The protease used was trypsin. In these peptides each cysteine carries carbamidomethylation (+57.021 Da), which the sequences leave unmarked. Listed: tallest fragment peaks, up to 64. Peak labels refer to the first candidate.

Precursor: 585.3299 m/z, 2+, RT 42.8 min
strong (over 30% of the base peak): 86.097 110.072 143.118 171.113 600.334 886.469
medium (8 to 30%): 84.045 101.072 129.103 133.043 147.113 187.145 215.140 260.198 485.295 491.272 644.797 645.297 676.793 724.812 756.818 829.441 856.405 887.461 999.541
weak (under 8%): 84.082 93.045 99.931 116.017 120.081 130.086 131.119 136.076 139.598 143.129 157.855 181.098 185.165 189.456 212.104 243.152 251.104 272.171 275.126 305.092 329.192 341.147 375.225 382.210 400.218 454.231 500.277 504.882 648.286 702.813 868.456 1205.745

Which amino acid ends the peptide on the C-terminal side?
K, lysine.

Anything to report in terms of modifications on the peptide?
Nope.

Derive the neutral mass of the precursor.
Multiplying (m/z − 1.00728) by 2 gives a neutral mass of 1168.645 Da.

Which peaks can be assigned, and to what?
Q-NH3 immonium = 84.045, K-NH3 immonium = 84.082, L/I immonium = 86.097, Q immonium = 101.072, y(1)-H2O+ = 129.103, y(1)-NH3+ = 130.086, a(2)+ = 143.118, y(1)+ = 147.113, b(2)+ = 171.113, y(2)+ = 260.198, int(PQD) = 341.147, y(3)+ = 375.225, int(LGTQ) = 400.218, int(PQDL) = 454.231, y(9)-H2O++ = 491.272, y(9)++ = 500.277, y(5)+ = 600.334, y(7)+ = 829.441, y(8)-H2O+ = 868.456, y(8)+ = 886.469, y(9)+ = 999.541

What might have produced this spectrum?
AVLGTQPQDLK
Confidence: very strong

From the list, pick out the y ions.
y1, y2, y3, y5, y7, y8 and y9.

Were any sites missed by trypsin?
Zero missed sites.

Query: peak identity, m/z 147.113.
m/z 147.113 is identified as y(1)+, representing the last residue (K), charge 1+.

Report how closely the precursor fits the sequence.
Calculated m/z: 585.3299; error: +0.1 ppm.